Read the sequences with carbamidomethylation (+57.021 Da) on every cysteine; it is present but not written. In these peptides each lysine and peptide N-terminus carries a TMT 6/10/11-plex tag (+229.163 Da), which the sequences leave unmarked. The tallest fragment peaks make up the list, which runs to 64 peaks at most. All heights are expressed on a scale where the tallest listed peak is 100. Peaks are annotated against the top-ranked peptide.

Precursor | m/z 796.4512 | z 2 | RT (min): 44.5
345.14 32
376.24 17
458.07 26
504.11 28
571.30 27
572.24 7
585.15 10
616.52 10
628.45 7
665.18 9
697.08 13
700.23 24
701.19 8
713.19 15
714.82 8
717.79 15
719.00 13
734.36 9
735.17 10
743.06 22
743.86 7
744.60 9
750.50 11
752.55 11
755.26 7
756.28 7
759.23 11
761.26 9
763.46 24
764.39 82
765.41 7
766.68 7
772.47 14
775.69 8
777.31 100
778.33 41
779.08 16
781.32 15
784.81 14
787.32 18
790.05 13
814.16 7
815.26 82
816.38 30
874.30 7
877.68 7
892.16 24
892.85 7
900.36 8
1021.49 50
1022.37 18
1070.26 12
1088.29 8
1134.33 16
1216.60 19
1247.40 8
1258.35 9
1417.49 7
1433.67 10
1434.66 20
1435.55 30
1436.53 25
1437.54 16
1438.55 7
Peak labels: 345.14 = b1; 376.24 = y1; 458.07 = b2; 504.11 = y2; 571.30 = b3; 572.24 = b3 isotope; 585.15 = y3-H2O; 700.23 = b4; 701.19 = b4 isotope; 759.23 = y5-H2O; 777.31 = y5; 778.33 = y5 isotope; 787.32 = precursor-H2O 2+; 815.26 = b5; 816.38 = b5 isotope; 892.16 = y6; 1021.49 = y7; 1022.37 = y7 isotope; 1070.26 = b8-H2O; 1088.29 = b8; 1134.33 = y8; 1216.60 = b9; 1247.40 = y9
Assignment: DLIEDSSVQK
Estimated confidence: firm
Calculated mass: 1590.8870 Da
Error: +0.5 ppm
Cleavages seen: 7 of 9
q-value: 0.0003
From protein: La-related protein 4 (LARP4, Q71RC2)
Measured neutral mass: 1590.888 Da
Stretches of unproven order: S6-V8

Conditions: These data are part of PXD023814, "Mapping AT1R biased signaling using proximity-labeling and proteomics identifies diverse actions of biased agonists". The analysed material came from Homo sapiens. Proteolytic enzyme: trypsin. Fragmented by CID. Expect fragment mass errors of up to 0.5 m/z.